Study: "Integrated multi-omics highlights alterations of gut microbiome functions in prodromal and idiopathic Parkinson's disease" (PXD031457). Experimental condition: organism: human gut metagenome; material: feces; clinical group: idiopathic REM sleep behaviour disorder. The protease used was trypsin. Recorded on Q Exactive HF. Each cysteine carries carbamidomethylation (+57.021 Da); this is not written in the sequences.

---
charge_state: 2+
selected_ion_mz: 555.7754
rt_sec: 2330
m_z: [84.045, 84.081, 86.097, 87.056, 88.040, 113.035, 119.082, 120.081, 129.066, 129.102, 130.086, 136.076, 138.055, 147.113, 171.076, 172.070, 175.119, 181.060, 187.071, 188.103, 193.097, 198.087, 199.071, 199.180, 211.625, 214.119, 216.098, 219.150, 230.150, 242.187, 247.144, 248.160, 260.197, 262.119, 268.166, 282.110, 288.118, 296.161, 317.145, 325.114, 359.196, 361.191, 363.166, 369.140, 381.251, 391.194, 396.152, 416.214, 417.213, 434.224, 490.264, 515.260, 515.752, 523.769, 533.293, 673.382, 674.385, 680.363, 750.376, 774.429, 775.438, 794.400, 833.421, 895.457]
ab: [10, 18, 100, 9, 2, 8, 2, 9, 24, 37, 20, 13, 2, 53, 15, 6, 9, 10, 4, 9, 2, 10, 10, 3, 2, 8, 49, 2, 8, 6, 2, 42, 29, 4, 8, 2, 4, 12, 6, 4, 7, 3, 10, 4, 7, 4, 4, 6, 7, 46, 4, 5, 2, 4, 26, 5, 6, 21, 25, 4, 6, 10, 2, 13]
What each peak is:
| m/z | ion |
|---|---|
| 147.113 | y1 +K |
| 248.160 | y2 +T |
| 434.224 | y4 +GE |
| 533.293 | y5 +V |
| 680.363 | y6 +F |
| 794.400 | y7 +N |
| 895.457 | y8 +T |
| 216.098 | b2 +TN |
| 317.145 | b3 +T |
| 129.102 | y1-H2O |
| 130.086 | y1-NH3 |
| 230.150 | y2-H2O |
| 359.196 | y3-H2O |
| 416.214 | y4-H2O |
| 198.087 | b2-H2O |
| 199.071 | b2-NH3 |
| 188.103 | a2 |
| 187.071 | internal-GE |
| 219.150 | internal-FV-CO |
| 247.144 | internal-FV |
| 262.119 | internal-NF |
| 288.118 | internal-GET |
| 363.166 | internal-TNF |
| 84.045 | E-H2O immonium |
| 84.081 | K-NH3 immonium |
| 87.056 | N immonium |
| 120.081 | F immonium |
Top hit: TNTNFVGETK
ID confidence: 99%
Calculated mass: 1109.5353 Da | Intensity explained: 55% | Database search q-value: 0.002